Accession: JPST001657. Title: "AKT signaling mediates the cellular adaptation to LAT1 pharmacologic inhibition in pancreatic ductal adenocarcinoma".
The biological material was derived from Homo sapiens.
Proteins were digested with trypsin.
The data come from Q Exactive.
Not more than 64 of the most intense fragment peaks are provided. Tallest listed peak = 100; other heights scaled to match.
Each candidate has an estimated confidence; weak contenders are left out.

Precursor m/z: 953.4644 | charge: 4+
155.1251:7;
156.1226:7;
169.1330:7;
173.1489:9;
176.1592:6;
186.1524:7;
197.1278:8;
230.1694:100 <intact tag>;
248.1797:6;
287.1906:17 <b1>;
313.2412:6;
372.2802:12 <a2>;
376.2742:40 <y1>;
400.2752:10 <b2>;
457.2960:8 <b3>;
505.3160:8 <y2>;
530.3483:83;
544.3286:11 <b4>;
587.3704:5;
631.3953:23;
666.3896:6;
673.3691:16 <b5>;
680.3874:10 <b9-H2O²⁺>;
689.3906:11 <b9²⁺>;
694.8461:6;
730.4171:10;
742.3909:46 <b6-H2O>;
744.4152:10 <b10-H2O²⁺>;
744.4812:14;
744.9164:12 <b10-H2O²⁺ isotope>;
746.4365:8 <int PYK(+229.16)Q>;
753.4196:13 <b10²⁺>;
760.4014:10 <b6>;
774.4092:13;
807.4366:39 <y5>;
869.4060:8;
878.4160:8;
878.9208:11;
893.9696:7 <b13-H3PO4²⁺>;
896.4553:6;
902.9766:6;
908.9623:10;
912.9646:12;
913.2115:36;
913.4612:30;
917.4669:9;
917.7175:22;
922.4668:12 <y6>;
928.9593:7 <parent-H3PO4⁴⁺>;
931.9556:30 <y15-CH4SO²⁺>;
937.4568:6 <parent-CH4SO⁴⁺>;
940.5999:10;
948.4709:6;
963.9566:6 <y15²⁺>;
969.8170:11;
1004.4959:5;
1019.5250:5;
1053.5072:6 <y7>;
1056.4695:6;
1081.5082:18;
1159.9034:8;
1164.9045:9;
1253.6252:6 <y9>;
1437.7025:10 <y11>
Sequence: (+229.16)-GLGSESPYK(+229.16)QPS(+79.97)DGM(+15.99)ERPSSLMDSSQEK(+229.16) (0.65); (+229.16)-GLGSES(+79.97)PYK(+229.16)QPSDGM(+15.99)ERPSSLMDSSQEK(+229.16) (0.30)
The fragments leave the site open.
Protein: Regulation of nuclear pre-mRNA domain-containing protein 2 (RPRD2, Q5VT52)
Location: 793-820
Species: Homo sapiens